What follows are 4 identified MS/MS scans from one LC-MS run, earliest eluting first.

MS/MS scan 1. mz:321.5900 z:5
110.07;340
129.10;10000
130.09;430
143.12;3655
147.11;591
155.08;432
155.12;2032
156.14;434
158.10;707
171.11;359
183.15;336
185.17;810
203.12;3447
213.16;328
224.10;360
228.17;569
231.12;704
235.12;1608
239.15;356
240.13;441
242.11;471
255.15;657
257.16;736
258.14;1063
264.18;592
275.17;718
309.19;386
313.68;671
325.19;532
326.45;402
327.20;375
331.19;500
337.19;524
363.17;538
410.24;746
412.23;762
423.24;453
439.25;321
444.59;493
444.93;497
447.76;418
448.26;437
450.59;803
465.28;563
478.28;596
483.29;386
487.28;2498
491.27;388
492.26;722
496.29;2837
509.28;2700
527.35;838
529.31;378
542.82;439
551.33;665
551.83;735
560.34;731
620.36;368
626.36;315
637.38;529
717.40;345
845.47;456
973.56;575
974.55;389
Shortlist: {"[Acetyl]-LVMVKPGSIKPHQK": "90%"}
Error: -8.9 ppm
Source protein: Elongation factor Tu, mitochondrial (TUFM, P49411)
Order not shown by the fragments: L1-V2, M3-V4, G7-I9
Fragment assignments:
147.11,y1
275.17,y2
412.23,y3
509.28,y4
255.15,y4 2+
637.38,y5
447.76,y8 2+
496.29,y9 2+
331.19,y9 3+
560.34,y10 2+
450.59,y12 3+
129.10,y1-H2O
130.09,y1-NH3
257.16,y2-H2O
258.14,y2-NH3
491.27,y4-H2O
492.26,y4-NH3
410.24,y7-H2O 2+
973.56,y9-H2O
974.55,y9-NH3
487.28,y9-H2O 2+
551.33,y10-H2O 2+
224.10,int PGS-H2O
242.11,int PGS
483.29,int PGSIK
110.07,immonium H
448.26,y8 2+ M+1
551.83,y10-H2O 2+ M+1

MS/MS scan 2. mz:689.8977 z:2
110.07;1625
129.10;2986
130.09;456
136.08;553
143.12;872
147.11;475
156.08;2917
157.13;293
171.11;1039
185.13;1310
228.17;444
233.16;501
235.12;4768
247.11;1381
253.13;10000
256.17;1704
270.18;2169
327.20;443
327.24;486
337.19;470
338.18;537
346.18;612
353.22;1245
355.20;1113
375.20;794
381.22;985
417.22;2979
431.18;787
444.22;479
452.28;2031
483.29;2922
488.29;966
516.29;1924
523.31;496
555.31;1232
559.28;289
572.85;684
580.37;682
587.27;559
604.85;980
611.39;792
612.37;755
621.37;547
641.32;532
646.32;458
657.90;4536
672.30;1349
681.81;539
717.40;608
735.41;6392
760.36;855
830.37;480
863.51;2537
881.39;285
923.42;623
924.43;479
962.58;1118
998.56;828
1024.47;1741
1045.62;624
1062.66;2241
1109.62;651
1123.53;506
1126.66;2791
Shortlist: {"GLVM[Oxidation]VKPGSIKPH": "99%"}
Error: +0.4 ppm
Source protein: Elongation factor Tu, mitochondrial (TUFM, P49411)
Order not shown by the fragments: G1-L2, P7-I10
Fragment assignments:
156.08,y1
253.13,y2
381.22,y3
735.41,y7
863.51,y8
962.58,y9
1109.62,y10
555.31,y10 2+
604.85,y11 2+
171.11,b2
270.18,b3
417.22,b4
516.29,b5
998.56,b10
1126.66,b11
235.12,y2-H2O
717.40,y7-H2O
523.31,y10-CH4SO 2+
572.85,y11-CH4SO 2+
353.22,b4-CH4SO
452.28,b5-CH4SO
1062.66,b11-CH4SO
143.12,a2
488.29,a5
657.90,p-CH4SO 2+
228.17,int VK
247.11,int VM[Oxidation]
346.18,int VM[Oxidation]V
355.20,int PGSI
375.20,int M[Oxidation]VK
483.29,int PGSIK
110.07,immonium H

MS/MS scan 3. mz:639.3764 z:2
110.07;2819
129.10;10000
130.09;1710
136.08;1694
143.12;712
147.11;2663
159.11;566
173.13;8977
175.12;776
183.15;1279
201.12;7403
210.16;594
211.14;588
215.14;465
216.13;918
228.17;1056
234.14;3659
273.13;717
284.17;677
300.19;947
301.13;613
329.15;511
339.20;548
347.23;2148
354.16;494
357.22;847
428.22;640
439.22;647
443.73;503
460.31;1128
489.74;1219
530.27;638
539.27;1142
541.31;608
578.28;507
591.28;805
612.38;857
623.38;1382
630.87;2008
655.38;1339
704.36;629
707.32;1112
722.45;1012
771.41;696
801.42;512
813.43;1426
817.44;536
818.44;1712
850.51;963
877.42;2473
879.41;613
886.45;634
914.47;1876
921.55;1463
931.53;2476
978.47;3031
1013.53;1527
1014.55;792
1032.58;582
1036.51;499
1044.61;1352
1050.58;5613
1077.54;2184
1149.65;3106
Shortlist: {"KVEAQVYILSK": "99%"}
Error: -0.7 ppm
Source protein: Elongation factor Tu, mitochondrial (TUFM, P49411)
Order not shown by the fragments: none
Fragment assignments:
147.11,y1
234.14,y2
347.23,y3
460.31,y4
623.38,y5
722.45,y6
850.51,y7
921.55,y8
1050.58,y9
1149.65,y10
228.17,b2
357.22,b3
655.38,b6
818.44,b7
931.53,b8
1044.61,b9
129.10,y1-H2O
130.09,y1-NH3
216.13,y2-H2O
1032.58,y9-H2O
210.16,b2-H2O
211.14,b2-NH3
339.20,b3-H2O
801.42,b7-NH3
630.87,p-NH3 2+
173.13,int LS-CO
201.12,int LS
329.15,int EAQ
428.22,int VEAQ
136.08,immonium Y

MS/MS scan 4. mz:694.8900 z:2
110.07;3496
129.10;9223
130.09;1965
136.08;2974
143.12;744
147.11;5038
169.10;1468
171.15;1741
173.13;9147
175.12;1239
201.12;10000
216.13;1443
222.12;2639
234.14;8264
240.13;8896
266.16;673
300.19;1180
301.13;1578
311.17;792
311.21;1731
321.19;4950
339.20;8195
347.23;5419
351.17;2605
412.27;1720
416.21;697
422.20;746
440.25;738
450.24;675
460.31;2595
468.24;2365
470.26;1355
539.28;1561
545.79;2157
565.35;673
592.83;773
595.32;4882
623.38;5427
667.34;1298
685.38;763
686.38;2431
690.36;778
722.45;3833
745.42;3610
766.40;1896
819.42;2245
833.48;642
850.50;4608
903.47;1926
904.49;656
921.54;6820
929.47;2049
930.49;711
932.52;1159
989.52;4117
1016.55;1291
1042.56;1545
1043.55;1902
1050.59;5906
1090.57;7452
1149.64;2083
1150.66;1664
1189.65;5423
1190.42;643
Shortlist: {"[Gln->pyro-Glu]-QKVEAQVYILSK": "99%"}
Error: -4.1 ppm
Source protein: Elongation factor Tu, mitochondrial (TUFM, P49411)
Order not shown by the fragments: Q1-K2
Fragment assignments:
147.11,y1
234.14,y2
347.23,y3
460.31,y4
623.38,y5
722.45,y6
850.50,y7
921.54,y8
1050.59,y9
1149.64,y10
240.13,b2
339.20,b3
468.24,b4
539.28,b5
667.34,b6
766.40,b7
929.47,b8
1042.56,b9
129.10,y1-H2O
130.09,y1-NH3
216.13,y2-H2O
833.48,y7-NH3
222.12,b2-H2O
321.19,b3-H2O
450.24,b4-H2O
311.21,a3
440.25,a4
686.38,p-NH3 2+
173.13,int LS-CO
201.12,int LS
136.08,immonium Y

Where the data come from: organism=Homo sapiens. Tandem mass spectra were obtained by HCD.